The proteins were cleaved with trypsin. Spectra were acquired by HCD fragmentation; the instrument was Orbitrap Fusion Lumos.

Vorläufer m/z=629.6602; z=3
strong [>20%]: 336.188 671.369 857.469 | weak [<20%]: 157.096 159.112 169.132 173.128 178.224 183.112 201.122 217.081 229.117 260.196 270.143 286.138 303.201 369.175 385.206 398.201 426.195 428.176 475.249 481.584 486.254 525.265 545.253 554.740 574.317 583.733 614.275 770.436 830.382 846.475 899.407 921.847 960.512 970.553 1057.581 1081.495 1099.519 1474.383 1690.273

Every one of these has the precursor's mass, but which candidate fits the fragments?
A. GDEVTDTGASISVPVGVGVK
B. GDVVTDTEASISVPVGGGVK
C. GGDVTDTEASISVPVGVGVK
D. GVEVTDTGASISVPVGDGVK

D, that is, GVEVTDTGASISVPVGDGVK.

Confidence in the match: very strong, 99%
Annotated peaks:
ion	m/z
y7	671.369
y9	857.469
y7++	336.188
b3	286.138
b2	157.096
y5	475.249
y8	770.436
y3	303.201
b4	385.206
b10-H2O	899.407
internal VT-CO	173.128
y6	574.317
internal PVGDGV	525.265
y10	970.553
internal VT	201.122
internal PVGD	369.175
b9	830.382
y11	1057.581
b12-H2O	1099.519
internal VE	229.117
internal VT-H2O	183.112
b5	486.254
internal TD	217.081
internal PVGDG	426.195